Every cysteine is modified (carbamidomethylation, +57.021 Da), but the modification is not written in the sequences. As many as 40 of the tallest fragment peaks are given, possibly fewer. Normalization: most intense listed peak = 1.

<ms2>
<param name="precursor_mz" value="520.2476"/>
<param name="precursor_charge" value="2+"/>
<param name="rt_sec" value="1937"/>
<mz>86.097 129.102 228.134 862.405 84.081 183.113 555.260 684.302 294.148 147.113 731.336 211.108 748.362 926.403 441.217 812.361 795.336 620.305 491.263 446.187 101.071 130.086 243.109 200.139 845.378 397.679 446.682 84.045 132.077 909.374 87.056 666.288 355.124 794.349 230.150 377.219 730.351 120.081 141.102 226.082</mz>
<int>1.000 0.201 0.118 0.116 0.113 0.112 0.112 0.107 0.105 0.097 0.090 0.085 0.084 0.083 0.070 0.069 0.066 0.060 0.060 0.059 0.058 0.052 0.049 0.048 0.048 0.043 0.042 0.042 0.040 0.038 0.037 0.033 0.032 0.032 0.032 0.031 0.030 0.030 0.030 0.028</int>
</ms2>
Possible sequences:
  INQENFM[+15.9949]K, 99%
Elemental formula: C44H70N12O15S
Matched intensity: 86%
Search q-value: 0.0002
Protein match: TonB-dependent outer membrane receptor (PBR_2400, D8DUK7)
Species: Segatella baroniae
Measured neutral mass: 1038.481 Da
Matched peaks:
| m/z | ion |
|---|---|
| 84.045 | immonium E-H2O |
| 84.081 | immonium K-NH3 |
| 86.097 | immonium L/I |
| 87.056 | immonium N |
| 101.071 | immonium Q |
| 120.081 | immonium F |
| 129.102 | y(1)-H2O |
| 130.086 | y(1)-NH3 |
| 147.113 | y(1) |
| 200.139 | a(2) |
| 211.108 | b(2)-NH3 |
| 228.134 | b(2) |
| 230.150 | y(2)-CH4SO |
| 243.109 | int NQ |
| 294.148 | y(2) |
| 377.219 | y(3)-CH4SO |
| 397.679 | y(6)-H2O++ |
| 441.217 | y(3) |
| 491.263 | y(4)-CH4SO |
| 555.260 | y(4) |
| 620.305 | y(5)-CH4SO |
| 666.288 | y(5)-H2O |
| 684.302 | y(5) |
| 748.362 | y(6)-CH4SO |
| 794.349 | y(6)-H2O |
| 795.336 | y(6)-NH3 |
| 812.361 | y(6) |
| 862.405 | y(7)-CH4SO |
| 909.374 | y(7)-NH3 |
| 926.403 | y(7) |

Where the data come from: The origin of the sample is Segatella baroniae B14. The sample: strain: B14; material: cells; medium: M2-B. Proteins were cut into peptides with trypsin. Peptides were fragmented with HCD and the spectra were recorded on Q Exactive HF.